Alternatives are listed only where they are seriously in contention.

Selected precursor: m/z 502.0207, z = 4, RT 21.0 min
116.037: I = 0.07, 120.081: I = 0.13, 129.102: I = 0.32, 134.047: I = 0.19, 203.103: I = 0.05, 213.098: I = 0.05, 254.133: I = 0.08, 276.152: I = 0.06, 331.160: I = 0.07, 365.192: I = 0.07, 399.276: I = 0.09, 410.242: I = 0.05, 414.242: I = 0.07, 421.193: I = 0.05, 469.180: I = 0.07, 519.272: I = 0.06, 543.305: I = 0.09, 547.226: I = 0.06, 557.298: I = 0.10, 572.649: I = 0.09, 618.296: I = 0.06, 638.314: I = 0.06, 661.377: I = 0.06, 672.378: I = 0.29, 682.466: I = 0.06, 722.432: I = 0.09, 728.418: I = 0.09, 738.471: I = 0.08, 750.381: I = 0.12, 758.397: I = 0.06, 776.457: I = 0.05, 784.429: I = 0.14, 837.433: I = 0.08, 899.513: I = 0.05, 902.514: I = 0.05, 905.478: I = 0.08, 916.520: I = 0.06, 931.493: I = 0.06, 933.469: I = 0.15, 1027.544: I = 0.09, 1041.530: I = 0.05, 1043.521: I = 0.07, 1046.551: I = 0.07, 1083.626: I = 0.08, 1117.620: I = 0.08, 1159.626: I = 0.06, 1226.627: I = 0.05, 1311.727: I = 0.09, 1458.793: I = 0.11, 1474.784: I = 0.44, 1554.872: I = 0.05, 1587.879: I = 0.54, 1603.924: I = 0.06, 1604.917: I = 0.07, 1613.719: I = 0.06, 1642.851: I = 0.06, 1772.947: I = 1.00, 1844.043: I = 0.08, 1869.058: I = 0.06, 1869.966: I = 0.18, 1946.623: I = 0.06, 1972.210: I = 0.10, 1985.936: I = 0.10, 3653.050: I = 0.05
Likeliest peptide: AKDVKFGADARALMLQGVD, probability 0.90
Modified residues: none
Calculated mass: 2004.0462 Da
Intensity explained: 42%
Backbone bonds with an ion: 8 of 18
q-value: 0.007
Protein match: 60 kDa heat shock protein, mitochondrial (HSPD1, P10809)
Organism: Homo sapiens
Measured neutral mass: 2004.054 Da
Residues whose order the peaks leave open: A1-V4, K5-R11, A12-L13
Peak annotations: {"imm F": 120.081, "y1": 134.047, "b4": 414.242, "b16 3+": 572.649, "b13 2+": 672.378, "b7-H2O": 728.418, "y16-NH3 2+": 837.433, "b11": 1159.626, "b14": 1474.784, "b15": 1587.879, "b17": 1772.947}

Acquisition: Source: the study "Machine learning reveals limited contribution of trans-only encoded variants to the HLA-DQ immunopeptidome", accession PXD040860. Sample organism: Homo sapiens. Recorded for this sample: run type: fraction series; strain: IHW09031; material: HLA-homozygous B lymphoblastoid cells; medium: RPMI with 15% fetal bovine serum and sodium pyruvate; extract: HLA-DQ-bound peptides (SPVL3 antibody affinity eluate); fraction: RP-HPLC fraction 22. Undigested sample; no protease applied. Mass spectrometer used: TripleTOF 5600.